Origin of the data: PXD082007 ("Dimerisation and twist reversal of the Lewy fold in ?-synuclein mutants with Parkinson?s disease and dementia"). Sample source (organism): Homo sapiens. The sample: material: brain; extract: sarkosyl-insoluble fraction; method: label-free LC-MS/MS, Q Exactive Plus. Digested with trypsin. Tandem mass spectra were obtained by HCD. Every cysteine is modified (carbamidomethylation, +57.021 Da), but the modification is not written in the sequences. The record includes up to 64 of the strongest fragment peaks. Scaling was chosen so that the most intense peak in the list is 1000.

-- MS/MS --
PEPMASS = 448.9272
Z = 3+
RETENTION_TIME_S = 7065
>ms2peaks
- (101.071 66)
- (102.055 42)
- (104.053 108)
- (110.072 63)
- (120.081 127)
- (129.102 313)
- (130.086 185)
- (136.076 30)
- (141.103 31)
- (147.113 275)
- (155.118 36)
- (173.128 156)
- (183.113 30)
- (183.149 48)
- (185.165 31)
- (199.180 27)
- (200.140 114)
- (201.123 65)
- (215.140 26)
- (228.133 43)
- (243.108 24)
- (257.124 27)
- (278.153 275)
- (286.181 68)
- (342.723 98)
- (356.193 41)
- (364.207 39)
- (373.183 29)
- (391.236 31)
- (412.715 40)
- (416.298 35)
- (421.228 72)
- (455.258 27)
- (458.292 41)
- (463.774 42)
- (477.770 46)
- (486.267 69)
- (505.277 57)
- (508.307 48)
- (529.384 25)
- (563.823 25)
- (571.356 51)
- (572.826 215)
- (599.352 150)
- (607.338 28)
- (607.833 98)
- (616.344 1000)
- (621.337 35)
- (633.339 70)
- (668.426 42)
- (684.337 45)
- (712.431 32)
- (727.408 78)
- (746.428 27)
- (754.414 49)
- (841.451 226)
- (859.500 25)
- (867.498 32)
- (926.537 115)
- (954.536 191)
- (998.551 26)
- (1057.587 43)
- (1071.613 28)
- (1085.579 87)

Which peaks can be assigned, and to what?
ion	m/z
Q immonium	101.071
E immonium	102.055
M immonium	104.053
y(1)-18	129.102
y(1)-17	130.086
y(1)	147.113
a(2)	173.128
b(2)-18	183.113
internal-NI-28	200.140
b(2)	201.123
internal-NI	228.133
internal-QN	243.108
y(2)	278.153
internal-IQN	356.193
internal-SER	373.183
y(3)	391.236
b(8)(2+)	477.770
b(4)	486.267
y(4)	505.277
y(8)(2+)	508.307
y(9)-18(2+)	563.823
a(5)	571.356
y(9)(2+)	572.826
b(5)	599.352
y(10)-18(2+)	607.338
y(10)-17(2+)	607.833
y(10)(2+)	616.344
y(5)	633.339
b(6)	712.431
y(6)	746.428
y(7)	859.500
a(8)	926.537
b(8)	954.536

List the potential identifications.
LSERLIQNIMK, probability 99%

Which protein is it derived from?
Cysteine desulfurase (NFS1, Q9Y697), residues 325 to 335.